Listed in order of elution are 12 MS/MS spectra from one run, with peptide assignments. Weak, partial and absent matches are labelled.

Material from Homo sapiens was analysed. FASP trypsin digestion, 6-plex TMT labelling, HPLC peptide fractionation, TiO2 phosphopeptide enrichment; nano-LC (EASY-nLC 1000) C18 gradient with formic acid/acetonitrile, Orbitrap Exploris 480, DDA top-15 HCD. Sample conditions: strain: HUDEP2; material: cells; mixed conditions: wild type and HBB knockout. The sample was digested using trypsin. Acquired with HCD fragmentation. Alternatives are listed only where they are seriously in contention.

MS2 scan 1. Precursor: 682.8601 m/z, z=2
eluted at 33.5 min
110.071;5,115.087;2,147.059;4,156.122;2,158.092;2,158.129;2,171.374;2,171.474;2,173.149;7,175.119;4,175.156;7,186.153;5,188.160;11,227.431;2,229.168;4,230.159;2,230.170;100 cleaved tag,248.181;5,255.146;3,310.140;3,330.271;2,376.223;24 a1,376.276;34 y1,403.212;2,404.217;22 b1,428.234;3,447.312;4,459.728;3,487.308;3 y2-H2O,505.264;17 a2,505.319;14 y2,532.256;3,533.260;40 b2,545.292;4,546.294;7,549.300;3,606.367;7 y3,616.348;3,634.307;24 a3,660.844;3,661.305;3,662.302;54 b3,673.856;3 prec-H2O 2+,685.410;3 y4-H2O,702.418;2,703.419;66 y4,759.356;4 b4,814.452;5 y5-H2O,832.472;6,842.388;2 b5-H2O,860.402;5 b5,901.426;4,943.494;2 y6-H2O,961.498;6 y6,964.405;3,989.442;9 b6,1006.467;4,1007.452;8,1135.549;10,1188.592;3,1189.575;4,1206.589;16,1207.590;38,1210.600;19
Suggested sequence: [+229.1629]-C[+71.0371]EEPTEK[+229.1629] (90%)

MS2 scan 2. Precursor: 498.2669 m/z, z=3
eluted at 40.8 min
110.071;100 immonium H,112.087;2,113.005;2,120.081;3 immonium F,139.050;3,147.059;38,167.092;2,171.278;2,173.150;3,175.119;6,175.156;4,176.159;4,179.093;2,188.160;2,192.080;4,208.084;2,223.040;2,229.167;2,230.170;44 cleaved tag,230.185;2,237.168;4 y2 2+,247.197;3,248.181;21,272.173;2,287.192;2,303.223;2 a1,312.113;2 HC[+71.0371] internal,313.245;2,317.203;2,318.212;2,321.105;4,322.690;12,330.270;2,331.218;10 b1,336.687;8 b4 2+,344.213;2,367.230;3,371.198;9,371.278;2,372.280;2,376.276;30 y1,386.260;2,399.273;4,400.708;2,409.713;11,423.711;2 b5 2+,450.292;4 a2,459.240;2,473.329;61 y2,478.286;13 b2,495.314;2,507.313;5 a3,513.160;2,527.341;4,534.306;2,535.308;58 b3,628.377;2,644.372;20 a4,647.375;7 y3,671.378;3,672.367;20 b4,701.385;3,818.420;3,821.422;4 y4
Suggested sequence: [+229.1629]-TFGHC[+71.0371]C[+71.0371]PK[+229.1629] (85%)

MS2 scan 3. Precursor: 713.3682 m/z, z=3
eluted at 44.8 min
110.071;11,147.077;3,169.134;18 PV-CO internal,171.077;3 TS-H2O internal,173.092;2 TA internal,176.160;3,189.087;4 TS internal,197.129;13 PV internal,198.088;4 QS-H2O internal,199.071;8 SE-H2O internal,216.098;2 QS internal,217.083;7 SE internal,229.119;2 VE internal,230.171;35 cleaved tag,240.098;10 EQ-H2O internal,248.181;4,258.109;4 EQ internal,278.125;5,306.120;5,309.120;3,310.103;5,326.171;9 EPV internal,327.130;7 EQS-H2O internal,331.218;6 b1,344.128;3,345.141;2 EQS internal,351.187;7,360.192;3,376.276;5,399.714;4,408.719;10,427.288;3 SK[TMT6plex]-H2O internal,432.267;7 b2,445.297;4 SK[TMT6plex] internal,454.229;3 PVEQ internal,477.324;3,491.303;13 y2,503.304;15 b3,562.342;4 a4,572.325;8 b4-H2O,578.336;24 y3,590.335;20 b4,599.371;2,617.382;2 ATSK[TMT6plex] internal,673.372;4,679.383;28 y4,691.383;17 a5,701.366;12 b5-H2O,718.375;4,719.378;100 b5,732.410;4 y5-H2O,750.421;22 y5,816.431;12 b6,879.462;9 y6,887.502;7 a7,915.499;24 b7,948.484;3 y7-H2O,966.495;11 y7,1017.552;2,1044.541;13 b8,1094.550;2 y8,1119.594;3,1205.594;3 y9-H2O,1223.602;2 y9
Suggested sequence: [TMT6plex]-TTASEPVEQSEATSK[TMT6plex]D (99%)

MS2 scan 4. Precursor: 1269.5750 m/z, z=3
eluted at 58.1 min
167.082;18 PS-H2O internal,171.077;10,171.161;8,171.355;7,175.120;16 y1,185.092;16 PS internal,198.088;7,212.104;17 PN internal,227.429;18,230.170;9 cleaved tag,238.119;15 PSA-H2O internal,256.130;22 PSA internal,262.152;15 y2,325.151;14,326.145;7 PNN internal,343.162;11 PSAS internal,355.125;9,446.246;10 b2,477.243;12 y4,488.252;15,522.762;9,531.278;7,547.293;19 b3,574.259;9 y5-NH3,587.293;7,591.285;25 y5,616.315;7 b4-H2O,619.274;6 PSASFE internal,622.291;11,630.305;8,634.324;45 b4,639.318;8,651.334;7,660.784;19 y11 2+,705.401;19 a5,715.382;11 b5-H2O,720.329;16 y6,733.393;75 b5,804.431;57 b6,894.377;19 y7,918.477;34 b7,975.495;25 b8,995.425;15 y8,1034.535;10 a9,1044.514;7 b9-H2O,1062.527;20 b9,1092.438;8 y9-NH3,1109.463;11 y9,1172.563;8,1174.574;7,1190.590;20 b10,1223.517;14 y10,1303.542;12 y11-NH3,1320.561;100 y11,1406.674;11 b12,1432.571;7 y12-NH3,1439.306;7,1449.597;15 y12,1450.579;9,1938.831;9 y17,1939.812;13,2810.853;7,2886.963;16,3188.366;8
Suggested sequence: [+229.1629]-SETSVANGSQSESSVSTPSASFEPNNTC[+71.0371]ENSQSR picked at isotope +1 (90%)

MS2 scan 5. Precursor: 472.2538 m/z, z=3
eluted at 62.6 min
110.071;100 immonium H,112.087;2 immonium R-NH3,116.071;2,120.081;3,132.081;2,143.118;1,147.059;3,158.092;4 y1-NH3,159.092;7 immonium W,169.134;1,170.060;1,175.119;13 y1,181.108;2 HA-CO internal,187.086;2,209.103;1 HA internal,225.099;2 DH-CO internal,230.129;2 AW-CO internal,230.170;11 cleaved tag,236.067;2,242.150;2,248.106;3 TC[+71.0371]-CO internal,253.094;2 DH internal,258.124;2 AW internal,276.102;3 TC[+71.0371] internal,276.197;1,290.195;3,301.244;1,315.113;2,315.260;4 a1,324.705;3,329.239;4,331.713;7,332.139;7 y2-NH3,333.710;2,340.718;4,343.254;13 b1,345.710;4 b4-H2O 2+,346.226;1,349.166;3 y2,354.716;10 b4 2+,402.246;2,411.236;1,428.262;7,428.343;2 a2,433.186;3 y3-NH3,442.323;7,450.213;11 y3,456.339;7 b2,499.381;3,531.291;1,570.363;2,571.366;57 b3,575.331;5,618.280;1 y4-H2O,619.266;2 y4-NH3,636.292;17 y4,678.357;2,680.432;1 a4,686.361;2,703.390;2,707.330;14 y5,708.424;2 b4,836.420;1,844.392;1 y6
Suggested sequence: [+229.1629]-LIDHAWTC[+71.0371]R (90%)

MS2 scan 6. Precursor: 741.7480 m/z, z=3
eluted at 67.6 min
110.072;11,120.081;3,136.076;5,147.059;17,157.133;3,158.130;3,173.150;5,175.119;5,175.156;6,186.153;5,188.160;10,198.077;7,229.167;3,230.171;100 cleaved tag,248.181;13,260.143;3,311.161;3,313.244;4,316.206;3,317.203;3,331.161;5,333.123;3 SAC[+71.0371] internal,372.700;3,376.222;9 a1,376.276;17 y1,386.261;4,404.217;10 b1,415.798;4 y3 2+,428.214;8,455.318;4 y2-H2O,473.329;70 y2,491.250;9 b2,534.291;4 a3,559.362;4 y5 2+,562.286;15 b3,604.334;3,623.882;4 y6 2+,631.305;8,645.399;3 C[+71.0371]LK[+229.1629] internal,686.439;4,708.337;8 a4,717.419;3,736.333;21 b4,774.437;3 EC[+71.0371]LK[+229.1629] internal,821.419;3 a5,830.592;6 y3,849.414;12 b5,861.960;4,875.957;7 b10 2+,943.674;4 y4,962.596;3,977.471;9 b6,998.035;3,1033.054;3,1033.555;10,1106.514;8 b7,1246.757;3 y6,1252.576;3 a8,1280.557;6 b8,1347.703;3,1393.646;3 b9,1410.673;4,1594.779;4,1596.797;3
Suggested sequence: [+229.1629]-C[+71.0371]SAC[+71.0371]LQEC[+71.0371]LK[+229.1629]PK[+229.1629] (90%)

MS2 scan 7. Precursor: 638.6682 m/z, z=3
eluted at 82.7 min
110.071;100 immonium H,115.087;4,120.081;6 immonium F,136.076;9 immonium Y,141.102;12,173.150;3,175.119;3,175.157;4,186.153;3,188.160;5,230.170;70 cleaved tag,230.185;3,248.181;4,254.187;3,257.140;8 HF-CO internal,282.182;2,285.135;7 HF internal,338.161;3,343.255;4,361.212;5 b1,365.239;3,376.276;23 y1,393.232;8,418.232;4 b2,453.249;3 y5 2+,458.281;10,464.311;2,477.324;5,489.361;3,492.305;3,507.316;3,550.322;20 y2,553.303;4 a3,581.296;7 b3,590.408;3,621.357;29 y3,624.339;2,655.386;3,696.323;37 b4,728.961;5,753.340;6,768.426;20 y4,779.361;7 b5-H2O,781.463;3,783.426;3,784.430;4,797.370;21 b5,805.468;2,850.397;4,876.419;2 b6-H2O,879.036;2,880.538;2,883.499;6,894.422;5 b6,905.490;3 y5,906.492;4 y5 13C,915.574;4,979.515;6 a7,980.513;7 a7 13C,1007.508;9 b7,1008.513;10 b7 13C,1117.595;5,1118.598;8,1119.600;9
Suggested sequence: [+229.1629]-MGYDTPLHFAC[+71.0371]K[+229.1629] picked at isotope +2 (90%)

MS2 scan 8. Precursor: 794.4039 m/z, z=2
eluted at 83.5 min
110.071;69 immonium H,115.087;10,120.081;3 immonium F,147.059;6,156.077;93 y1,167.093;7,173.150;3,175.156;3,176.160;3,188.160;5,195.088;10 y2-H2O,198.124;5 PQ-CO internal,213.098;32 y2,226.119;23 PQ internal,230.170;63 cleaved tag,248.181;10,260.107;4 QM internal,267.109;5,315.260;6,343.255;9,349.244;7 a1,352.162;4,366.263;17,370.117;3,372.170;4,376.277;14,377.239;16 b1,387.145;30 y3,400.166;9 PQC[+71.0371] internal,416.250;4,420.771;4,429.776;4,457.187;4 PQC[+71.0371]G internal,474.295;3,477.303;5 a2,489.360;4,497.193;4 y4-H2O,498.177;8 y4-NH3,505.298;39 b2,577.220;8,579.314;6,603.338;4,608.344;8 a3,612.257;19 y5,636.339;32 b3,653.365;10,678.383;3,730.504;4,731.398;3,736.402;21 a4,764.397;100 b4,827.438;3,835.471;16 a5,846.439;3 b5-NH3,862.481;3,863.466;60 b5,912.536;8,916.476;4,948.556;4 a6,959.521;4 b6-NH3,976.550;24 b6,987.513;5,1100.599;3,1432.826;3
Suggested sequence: [+229.1629]-FQMQVLPQC[+71.0371]GH (90%)

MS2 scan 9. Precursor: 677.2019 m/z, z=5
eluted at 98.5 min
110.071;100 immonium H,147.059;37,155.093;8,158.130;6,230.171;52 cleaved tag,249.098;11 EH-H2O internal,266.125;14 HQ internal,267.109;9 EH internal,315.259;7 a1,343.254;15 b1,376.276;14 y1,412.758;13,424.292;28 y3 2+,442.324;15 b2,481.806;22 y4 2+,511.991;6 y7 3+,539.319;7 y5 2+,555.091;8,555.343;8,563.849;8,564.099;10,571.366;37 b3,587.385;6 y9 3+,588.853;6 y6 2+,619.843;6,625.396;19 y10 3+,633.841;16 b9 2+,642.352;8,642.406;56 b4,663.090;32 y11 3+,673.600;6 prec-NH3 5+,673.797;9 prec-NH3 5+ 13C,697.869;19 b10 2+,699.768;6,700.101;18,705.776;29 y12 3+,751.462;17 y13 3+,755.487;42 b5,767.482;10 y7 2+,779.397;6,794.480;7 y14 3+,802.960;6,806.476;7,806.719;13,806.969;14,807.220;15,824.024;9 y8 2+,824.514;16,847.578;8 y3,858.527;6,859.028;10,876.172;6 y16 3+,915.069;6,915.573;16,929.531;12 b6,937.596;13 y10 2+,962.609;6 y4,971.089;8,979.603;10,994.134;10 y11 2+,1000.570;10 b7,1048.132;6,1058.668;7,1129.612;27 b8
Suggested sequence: [+229.1629]-LVEALC[+71.0371]AEHQINLIK[+229.1629]VDDNK[+229.1629]K[+229.1629] picked at isotope +1 (90%)

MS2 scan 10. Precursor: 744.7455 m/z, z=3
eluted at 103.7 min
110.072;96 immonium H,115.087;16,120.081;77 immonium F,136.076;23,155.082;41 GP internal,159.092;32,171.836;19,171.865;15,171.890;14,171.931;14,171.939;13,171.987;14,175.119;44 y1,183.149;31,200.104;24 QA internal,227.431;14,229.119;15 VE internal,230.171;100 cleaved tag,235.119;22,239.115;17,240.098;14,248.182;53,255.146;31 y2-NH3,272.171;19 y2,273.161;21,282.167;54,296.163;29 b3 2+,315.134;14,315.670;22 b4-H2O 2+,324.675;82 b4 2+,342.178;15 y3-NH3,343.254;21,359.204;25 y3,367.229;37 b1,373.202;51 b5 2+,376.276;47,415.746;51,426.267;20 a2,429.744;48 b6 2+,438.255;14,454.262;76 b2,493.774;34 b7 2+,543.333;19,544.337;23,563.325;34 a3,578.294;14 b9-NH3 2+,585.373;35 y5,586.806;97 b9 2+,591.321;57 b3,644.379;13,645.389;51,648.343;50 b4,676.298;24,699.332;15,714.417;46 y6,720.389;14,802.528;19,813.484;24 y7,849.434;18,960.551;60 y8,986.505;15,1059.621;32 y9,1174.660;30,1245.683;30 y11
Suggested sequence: [TMT6plex]-HSHGPLQADVFVELLSPR picked at isotope +1 (99%)

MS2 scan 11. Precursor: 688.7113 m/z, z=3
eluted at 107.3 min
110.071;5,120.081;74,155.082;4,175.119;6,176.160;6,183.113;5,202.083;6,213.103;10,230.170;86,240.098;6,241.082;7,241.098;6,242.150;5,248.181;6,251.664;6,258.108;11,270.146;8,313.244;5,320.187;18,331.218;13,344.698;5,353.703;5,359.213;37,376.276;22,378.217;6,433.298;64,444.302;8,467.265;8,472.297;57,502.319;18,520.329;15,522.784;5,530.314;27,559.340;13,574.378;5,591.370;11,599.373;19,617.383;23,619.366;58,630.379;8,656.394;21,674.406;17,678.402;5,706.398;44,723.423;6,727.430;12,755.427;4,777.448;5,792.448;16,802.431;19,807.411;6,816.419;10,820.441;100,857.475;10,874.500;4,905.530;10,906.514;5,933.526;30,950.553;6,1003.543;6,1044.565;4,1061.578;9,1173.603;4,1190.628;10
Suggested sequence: unidentified

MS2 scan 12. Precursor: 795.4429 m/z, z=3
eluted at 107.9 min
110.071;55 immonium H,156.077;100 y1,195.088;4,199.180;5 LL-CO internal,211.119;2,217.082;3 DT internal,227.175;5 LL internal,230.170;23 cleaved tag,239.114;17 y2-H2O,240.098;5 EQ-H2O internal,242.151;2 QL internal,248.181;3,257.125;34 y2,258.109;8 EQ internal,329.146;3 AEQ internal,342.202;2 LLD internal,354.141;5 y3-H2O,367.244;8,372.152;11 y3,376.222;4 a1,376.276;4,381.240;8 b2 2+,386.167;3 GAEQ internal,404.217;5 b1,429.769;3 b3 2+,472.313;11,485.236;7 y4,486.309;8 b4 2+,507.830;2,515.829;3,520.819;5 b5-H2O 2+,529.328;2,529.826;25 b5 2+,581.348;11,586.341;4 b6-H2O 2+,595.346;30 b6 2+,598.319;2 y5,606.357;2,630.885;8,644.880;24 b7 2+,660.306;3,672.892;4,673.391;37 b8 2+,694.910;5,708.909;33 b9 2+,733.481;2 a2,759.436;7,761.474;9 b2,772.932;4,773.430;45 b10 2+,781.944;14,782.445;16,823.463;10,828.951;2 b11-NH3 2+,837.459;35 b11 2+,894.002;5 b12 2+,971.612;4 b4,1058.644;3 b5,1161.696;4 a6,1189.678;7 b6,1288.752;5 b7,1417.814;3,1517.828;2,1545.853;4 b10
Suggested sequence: [+229.1629]-C[+71.0371]K[+229.1629]PISMVGAEQLLLDTH (90%)